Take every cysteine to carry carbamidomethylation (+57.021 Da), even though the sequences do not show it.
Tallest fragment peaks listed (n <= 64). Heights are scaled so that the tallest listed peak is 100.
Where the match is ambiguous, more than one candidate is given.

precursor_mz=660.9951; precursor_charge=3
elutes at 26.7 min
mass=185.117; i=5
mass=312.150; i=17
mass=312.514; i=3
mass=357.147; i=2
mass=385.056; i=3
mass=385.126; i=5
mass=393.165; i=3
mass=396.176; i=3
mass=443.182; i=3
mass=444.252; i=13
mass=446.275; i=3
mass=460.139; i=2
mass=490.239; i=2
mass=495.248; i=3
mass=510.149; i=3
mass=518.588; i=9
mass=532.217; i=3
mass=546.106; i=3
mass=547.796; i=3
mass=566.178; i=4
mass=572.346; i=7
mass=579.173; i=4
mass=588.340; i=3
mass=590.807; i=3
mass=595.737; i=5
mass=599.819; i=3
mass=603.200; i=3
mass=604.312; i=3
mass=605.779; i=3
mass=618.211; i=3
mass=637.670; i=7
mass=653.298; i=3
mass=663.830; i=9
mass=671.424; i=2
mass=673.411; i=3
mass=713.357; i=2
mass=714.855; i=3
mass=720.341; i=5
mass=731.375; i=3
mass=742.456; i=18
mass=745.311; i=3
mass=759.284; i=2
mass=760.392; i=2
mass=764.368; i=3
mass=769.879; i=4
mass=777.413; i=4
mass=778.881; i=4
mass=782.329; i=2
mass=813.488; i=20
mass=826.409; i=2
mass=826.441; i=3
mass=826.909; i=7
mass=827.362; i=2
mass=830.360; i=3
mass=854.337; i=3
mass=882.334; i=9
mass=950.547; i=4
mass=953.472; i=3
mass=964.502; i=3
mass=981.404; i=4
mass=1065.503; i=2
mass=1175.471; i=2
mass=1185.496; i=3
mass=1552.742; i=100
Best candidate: ESLVPEESCHAAVKPATR
Estimated confidence: 0.99
Alternatives: nothing close
PTMs: only the fixed ones
Formula: C83H137N25O29S
Calculated monoisotopic mass: 1979.9735 Da
Bond coverage: 9 of 17
Neutral mass: 1979.963 Da
Order not fixed by the main ion series: E1-L3, P5-E6, E7-C9, P15-R18
Peak annotations:
mass=185.117; i=5; ion=none
mass=312.150; i=17; ion=b3-H2O
mass=312.514; i=3; ion=none
mass=357.147; i=2; ion=none
mass=385.056; i=3; ion=none
mass=385.126; i=5; ion=SCH internal
mass=393.165; i=3; ion=none
mass=396.176; i=3; ion=none
mass=443.182; i=3; ion=none
mass=444.252; i=13; ion=y4
mass=446.275; i=3; ion=none
mass=460.139; i=2; ion=none
mass=490.239; i=2; ion=none
mass=495.248; i=3; ion=none
mass=510.149; i=3; ion=none
mass=518.588; i=9; ion=none
mass=532.217; i=3; ion=none
mass=546.106; i=3; ion=none
mass=547.796; i=3; ion=none
mass=566.178; i=4; ion=none
mass=572.346; i=7; ion=y5
mass=579.173; i=4; ion=none
mass=588.340; i=3; ion=none
mass=590.807; i=3; ion=none
mass=595.737; i=5; ion=none
mass=599.819; i=3; ion=none
mass=603.200; i=3; ion=PEESC internal
mass=604.312; i=3; ion=none
mass=605.779; i=3; ion=none
mass=618.211; i=3; ion=none
mass=637.670; i=7; ion=none
mass=653.298; i=3; ion=none
mass=663.830; i=9; ion=y12²⁺
mass=671.424; i=2; ion=y6
mass=673.411; i=3; ion=none
mass=713.357; i=2; ion=none
mass=714.855; i=3; ion=none
mass=720.341; i=5; ion=none
mass=731.375; i=3; ion=none
mass=742.456; i=18; ion=y7
mass=745.311; i=3; ion=none
mass=759.284; i=2; ion=none
mass=760.392; i=2; ion=none
mass=764.368; i=3; ion=none
mass=769.879; i=4; ion=none
mass=777.413; i=4; ion=none
mass=778.881; i=4; ion=none
mass=782.329; i=2; ion=none
mass=813.488; i=20; ion=y8
mass=826.409; i=2; ion=y15²⁺
mass=826.441; i=3; ion=none
mass=826.909; i=7; ion=none
mass=827.362; i=2; ion=none
mass=830.360; i=3; ion=none
mass=854.337; i=3; ion=none
mass=882.334; i=9; ion=none
mass=950.547; i=4; ion=y9
mass=953.472; i=3; ion=none
mass=964.502; i=3; ion=none
mass=981.404; i=4; ion=none
mass=1065.503; i=2; ion=none
mass=1175.471; i=2; ion=none
mass=1185.496; i=3; ion=none
mass=1552.742; i=100; ion=y14

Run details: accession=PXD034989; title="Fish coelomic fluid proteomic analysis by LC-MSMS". The study characterises the proteome of rainbow trout coelomic fluid and looks for proteins that explain why salmonid eggs stay viable after ovulation. Coelomic fluid from three salmonid species was compared with ovarian fluid from non-salmonid fishes. Rainbow trout coelomic fluid was also fractionated by gel filtration and anion exchange, and the fractions that preserved egg viability were analysed. Proteolysis: trypsin. The spectra were recorded on timsTOF Pro.